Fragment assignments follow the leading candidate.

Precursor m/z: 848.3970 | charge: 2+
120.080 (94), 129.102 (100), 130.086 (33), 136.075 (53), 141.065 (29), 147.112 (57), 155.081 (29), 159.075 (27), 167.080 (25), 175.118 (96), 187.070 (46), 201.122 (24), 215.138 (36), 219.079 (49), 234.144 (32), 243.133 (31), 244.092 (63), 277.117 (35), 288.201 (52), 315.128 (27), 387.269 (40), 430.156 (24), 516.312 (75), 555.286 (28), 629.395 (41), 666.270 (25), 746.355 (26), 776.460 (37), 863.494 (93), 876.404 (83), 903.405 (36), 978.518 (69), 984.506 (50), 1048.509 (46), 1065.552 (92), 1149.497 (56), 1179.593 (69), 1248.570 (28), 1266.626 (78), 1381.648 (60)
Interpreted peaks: Imm-F 120.080, a2+ 159.075, y1+ 175.118, b2+ 187.070, internal IE-CO 215.138, internal IE 243.133, internal DQ 244.092, y2+ 288.201, b3+ 315.128, y3+ 387.269, b4+ 430.156, y4+ 516.312, y5+ 629.395, y13-H2O++ 746.355, y6+ 776.460, y7+ 863.494, y8+ 978.518, y9+ 1065.552, y10+ 1179.593, y11+ 1266.626, y12+ 1381.648
Matches:
* ADQDSNSDSFIEVIR (0.99)
Theoretical neutral mass: 1694.7748 Da
Share of listed intensity explained: 59%
Cleavages seen: 13 of 14
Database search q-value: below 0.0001
Protein's organism: Sparus aurata
Observed mass: 1694.779 Da

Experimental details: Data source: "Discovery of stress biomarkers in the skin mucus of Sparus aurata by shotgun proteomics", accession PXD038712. Origin (species): Sparus aurata. Sample conditions: material: skin mucus; treatment: hypoxia. Enzyme used for proteolysis: trypsin. The peptides were measured on Q Exactive.